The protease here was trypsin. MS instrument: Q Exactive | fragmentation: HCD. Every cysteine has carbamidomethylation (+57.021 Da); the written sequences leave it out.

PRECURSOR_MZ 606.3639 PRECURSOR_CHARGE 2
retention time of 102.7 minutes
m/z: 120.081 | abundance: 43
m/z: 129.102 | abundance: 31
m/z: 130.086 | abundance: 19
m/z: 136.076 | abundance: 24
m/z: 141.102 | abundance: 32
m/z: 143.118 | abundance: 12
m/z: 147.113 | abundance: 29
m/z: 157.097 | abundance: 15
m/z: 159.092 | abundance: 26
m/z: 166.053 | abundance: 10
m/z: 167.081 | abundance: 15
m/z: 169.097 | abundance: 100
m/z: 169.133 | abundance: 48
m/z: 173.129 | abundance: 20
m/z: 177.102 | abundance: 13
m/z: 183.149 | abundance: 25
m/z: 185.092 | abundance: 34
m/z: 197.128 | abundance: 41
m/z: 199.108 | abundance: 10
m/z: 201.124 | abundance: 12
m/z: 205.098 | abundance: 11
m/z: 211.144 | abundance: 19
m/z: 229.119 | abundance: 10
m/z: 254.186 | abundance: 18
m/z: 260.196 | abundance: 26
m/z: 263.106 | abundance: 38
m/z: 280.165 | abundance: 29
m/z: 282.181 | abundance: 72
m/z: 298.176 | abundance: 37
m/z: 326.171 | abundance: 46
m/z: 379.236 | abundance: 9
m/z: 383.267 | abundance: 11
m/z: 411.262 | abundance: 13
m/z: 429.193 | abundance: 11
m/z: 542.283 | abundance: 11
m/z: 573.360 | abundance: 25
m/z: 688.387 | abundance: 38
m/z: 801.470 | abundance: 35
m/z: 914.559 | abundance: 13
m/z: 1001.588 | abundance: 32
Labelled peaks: 129.10 -> y1-18 | 130.09 -> y1-17 | 147.11 -> y1 | 183.15 -> a2 | 211.14 -> b2 | 260.20 -> y2 | 280.17 -> b3-18 | 298.18 -> b3 | 383.27 -> a4 | 411.26 -> b4 | 573.36 -> y5 | 688.39 -> y6 | 801.47 -> y7 | 914.56 -> y8 | 1001.59 -> y9
Potential peptides:
1. LPSILN[+0.9840]ALEIK - 0.99
Formula: C56H98N12O17; Precursor mass error: -3.3 ppm; Intensity explained: 36%; Measured neutral mass: 1210.713 Da